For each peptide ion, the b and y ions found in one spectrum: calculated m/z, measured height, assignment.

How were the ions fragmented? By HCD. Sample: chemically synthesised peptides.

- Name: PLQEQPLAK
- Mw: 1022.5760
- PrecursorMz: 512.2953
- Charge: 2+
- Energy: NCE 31
147.113,174 "y1"
211.144,561 "b2"
218.150,279 "y2"
331.234,46 "y3"
339.203,286 "b3"
407.227,41 "y7++"
428.287,873 "y4"
463.769,47 "y8++"
468.245,109 "b4"
556.345,137 "y5"
596.304,368 "b5"
685.388,458 "y6"
693.357,31 "b6"
806.441,48 "b7"
813.446,999 "y7"
877.478,26 "b8"
926.531,640 "y8"

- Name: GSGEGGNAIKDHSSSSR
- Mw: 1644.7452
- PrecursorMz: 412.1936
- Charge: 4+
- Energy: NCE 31
145.061,342 "b2"
175.119,84 "y1"
330.657,144 "y6++"
420.209,128 "y12+++"
436.215,148 "y4"
436.217,148 "b10++"
439.216,421 "y13+++"
452.218,296 "y8++"
482.231,119 "y14+++"
501.238,186 "y15+++"
508.760,273 "y9++"
523.247,364 "y5"
544.278,329 "y10++"
601.300,154 "y11++"
658.321,999 "y13++"
660.306,174 "y6"
775.333,237 "y7"
903.428,149 "y8"

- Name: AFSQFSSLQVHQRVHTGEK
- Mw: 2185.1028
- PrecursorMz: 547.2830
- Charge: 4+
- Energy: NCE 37
147.113,999 "y1"
191.099,183 "y5+++"
219.113,679 "b2"
276.155,189 "y2"
276.156,189 "y7+++"
333.177,457 "y3"
434.225,559 "y4"
546.289,398 "y9++"
571.283,367 "y5"
595.823,448 "y10++"
659.852,186 "y11++"
670.352,124 "y6"
716.394,364 "y12++"
759.910,387 "y13++"
803.426,792 "y14++"
876.950,667 "b15++"
876.961,667 "y15++"
954.512,215 "y8"
1091.570,484 "y9"
1190.639,147 "y10"

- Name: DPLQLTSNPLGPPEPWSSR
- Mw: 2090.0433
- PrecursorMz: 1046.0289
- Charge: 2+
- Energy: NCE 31
175.119,118 "y1"
213.087,97 "b2"
326.171,190 "b3"
349.183,97 "y3"
454.230,257 "b4"
567.314,230 "b5"
632.315,401 "y5"
668.361,92 "b6"
858.410,60 "y7"
955.463,750 "y8"
1012.485,607 "y9"
1125.569,83 "y10"
1222.621,999 "y11"
1336.664,196 "y12"
1423.696,268 "y13"
1524.744,377 "y14"
1637.828,232 "y15"

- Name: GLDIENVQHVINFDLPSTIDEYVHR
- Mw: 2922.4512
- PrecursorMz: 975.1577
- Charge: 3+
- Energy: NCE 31
171.113,75 "b2"
175.119,109 "y1"
286.140,311 "b3"
312.178,93 "y2"
399.224,87 "b4"
409.693,9 "y6++"
411.246,57 "y3"
466.235,19 "y7++"
503.751,22 "b9++"
516.759,46 "y8++"
528.266,44 "b5"
553.285,39 "b10++"
560.275,47 "y9++"
574.310,95 "y4"
608.801,762 "y10++"
642.309,18 "b6"
665.344,110 "y11++"
666.849,55 "b12++"
703.352,199 "y5"
722.857,12 "y12++"
740.383,42 "b13++"
741.378,55 "b7"
796.391,18 "y13++"
797.897,79 "b14++"
818.379,277 "y6"
853.413,22 "y14++"
854.439,62 "b15++"
869.436,13 "b8"
931.463,167 "y7"
1006.495,71 "b9"
1028.018,34 "y17++"
1032.511,145 "y8"
1092.048,12 "y18++"
1105.564,159 "b10"
1119.543,215 "y9"
1141.582,10 "y19++"
1198.603,73 "y20++"
1216.596,999 "y10"
1218.648,289 "b11"
1263.125,28 "y21++"
1319.667,12 "y22++"
1329.680,71 "y11"
1332.691,69 "b12"
1377.180,14 "y23++"
1444.707,56 "y12"
1479.759,24 "b13"
1591.775,16 "y13"
1594.786,135 "b14"
1705.818,24 "y14"
1707.870,130 "b15"
1818.902,9 "y15"

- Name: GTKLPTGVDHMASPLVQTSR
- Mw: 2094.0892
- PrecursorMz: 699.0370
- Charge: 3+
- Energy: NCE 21
287.171,96 "b3"
400.255,373 "b4"
400.735,24 "y7++"
444.251,22 "y8++"
491.257,31 "y4"
503.769,58 "b10++"
569.290,104 "b11++"
604.808,99 "b12++"
613.819,46 "y11++"
648.324,200 "b13++"
671.333,214 "y12++"
799.901,34 "y15++"
800.462,115 "y7"
848.428,999 "y16++"
869.473,42 "b9"
887.495,81 "y8"
904.970,322 "y17++"
958.532,103 "y9"
1089.572,30 "y10"

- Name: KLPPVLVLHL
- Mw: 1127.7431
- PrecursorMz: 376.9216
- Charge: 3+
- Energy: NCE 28
132.102,408 "y1"
218.650,16 "b4++"
241.160,50 "y4++"
242.186,101 "b2"
269.161,999 "y2"
297.702,70 "y5++"
339.239,589 "b3"
382.245,586 "y3"
436.292,588 "b4"
444.289,22 "y8++"
481.313,661 "y4"
535.360,685 "b5"
594.397,759 "y5"
648.444,136 "b6"
693.466,39 "y6"

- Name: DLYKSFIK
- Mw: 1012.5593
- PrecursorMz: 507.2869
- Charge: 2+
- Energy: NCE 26
147.113,497 "y1"
229.118,363 "b2"
260.197,93 "y2"
392.182,92 "b3"
393.231,533 "y6++"
407.265,30 "y3"
449.773,507 "y7++"
494.297,310 "y4"
520.277,24 "b4"
607.309,34 "b5"
622.392,456 "y5"
754.377,192 "b6"
785.456,999 "y6"
867.461,199 "b7"

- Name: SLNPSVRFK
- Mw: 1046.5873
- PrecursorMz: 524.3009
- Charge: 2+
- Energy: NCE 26
147.113,23 "y1"
201.123,288 "b2"
294.181,11 "y2"
315.166,130 "b3"
318.695,6 "y5++"
367.221,164 "y6++"
424.243,593 "y7++"
450.282,26 "y3"
480.785,31 "y8++"
549.351,25 "y4"
636.383,63 "y5"
733.436,999 "y6"
754.421,12 "b7"
847.478,343 "y7"
901.489,24 "b8"

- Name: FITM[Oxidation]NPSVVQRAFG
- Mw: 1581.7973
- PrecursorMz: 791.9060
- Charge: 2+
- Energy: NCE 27
223.108,35 "y2"
261.160,183 "b2"
362.207,99 "b3"
450.246,142 "y4"
480.767,61 "y9++"
509.243,68 "b4"
537.788,26 "y10++"
578.305,205 "y5"
611.306,31 "y11++"
623.286,148 "b5"
661.830,201 "y12++"
677.373,352 "y6"
680.856,120 "b12++"
718.372,23 "y13++"
720.339,14 "b6"
754.390,50 "b13++"
776.441,90 "y7"
807.371,13 "b7"
863.473,114 "y8"
906.439,32 "b8"
960.526,999 "y9"
1005.507,20 "b9"
1074.569,359 "y10"
1221.604,85 "y11"
1289.667,9 "b11"
1322.652,162 "y12"

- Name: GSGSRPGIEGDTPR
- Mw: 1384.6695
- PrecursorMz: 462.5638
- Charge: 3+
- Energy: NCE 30
145.061,129 "b2"
175.119,30 "y1"
187.113,3 "y3++"
271.638,5 "b6++"
272.172,114 "y2"
356.690,17 "b8++"
373.219,186 "y3"
421.212,15 "b9++"
445.215,24 "b5"
449.723,3 "b10++"
471.238,33 "y9++"
488.246,40 "y4"
542.268,29 "b6"
545.268,272 "y5"
549.289,27 "y10++"
592.805,133 "y11++"
599.290,97 "b7"
606.286,3 "b13++"
621.315,999 "y12++"
664.831,18 "y13++"
674.310,160 "y6"
712.374,65 "b8"
787.394,4 "y7"
841.416,15 "b9"
844.416,13 "y8"
941.469,47 "y9"

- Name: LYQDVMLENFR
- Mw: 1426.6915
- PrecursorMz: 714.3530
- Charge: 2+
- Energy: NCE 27
175.119,48 "y1"
277.155,256 "b2"
322.187,52 "y2"
405.213,125 "b3"
436.230,189 "y3"
454.737,5 "y7++"
520.240,185 "b4"
565.273,370 "y4"
576.279,113 "y9++"
619.309,75 "b5"
657.811,63 "y10++"
678.357,528 "y5"
750.349,43 "b6"
809.397,999 "y6"
863.433,7 "b7"
908.466,387 "y7"
1023.493,760 "y8"
1151.551,671 "y9"
1314.615,62 "y10"

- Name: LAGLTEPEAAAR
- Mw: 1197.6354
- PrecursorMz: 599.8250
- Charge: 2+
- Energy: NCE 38
175.119,485 "y1"
185.128,282 "b2"
242.150,503 "b3"
246.156,26 "y2"
307.666,115 "y6++"
317.193,33 "y3"
388.230,168 "y4"
456.282,23 "b5"
585.324,67 "b6"
614.326,999 "y6"
743.368,211 "y7"
844.416,493 "y8"
957.500,52 "y9"
1014.521,231 "y10"
1085.559,65 "y11"

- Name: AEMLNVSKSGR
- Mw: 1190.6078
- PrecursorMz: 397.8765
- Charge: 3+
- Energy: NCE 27
175.119,51 "y1"
201.087,356 "b2"
232.140,33 "y2"
267.653,28 "y5++"
317.188,52 "y6++"
319.172,146 "y3"
332.127,12 "b3"
374.209,377 "y7++"
430.751,498 "y8++"
447.267,113 "y4"
496.271,999 "y9++"
534.299,615 "y5"
560.793,248 "y10++"
633.368,258 "y6"
747.411,535 "y7"
860.495,101 "y8"